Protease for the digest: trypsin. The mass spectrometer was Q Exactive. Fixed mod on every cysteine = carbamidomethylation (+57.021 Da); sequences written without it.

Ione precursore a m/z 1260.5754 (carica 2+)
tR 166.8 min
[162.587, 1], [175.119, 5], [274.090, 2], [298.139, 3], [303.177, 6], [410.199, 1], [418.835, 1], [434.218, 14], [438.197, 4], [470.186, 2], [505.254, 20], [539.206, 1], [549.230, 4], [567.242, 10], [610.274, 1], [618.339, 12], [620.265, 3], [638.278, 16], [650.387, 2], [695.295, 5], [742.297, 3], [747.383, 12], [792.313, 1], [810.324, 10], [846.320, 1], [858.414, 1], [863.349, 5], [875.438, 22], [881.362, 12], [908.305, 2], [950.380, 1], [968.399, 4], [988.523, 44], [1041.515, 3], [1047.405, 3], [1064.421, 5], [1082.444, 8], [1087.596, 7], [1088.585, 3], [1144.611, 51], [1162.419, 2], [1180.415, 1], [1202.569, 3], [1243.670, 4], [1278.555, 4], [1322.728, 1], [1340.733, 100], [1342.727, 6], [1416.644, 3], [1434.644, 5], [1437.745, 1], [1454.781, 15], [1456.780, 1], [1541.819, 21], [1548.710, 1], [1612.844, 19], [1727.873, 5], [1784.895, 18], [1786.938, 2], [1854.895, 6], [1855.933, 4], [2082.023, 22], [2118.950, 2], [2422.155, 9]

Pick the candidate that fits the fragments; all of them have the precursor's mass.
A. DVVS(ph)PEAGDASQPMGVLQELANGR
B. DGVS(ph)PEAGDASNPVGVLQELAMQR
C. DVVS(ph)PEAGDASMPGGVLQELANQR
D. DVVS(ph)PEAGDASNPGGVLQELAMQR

DGVS(ph)PEAGDASNPVGVLQELAMQR, option B.

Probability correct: 99%
Matched peaks: 175.119 = y1; 298.139 = internal-PEA; 303.177 = y2; 434.218 = y3; 438.197 = b5-H3PO4; 470.186 = internal-PEAGD; 505.254 = y4; 567.242 = b6-H3PO4; 618.339 = y5; 638.278 = b7-H3PO4; 695.295 = b8-H3PO4; 747.383 = y6; 810.324 = b9-H3PO4; 858.414 = y7-NH3; 875.438 = y7; 881.362 = b10-H3PO4; 908.305 = b9; 968.399 = b11-H3PO4; 988.523 = y8; 1041.515 = y20^2; 1082.444 = b12-H3PO4; 1087.596 = y9; 1144.611 = y10; 1180.415 = b12; 1278.555 = b14-H3PO4; 1322.728 = y12-H2O; 1340.733 = y12; 1434.644 = b16-H3PO4; 1437.745 = y13-NH3; 1454.781 = y13; 1541.819 = y14; 1612.844 = y15; 1727.873 = y16; 1784.895 = y17; 1855.933 = y18; 2082.023 = y20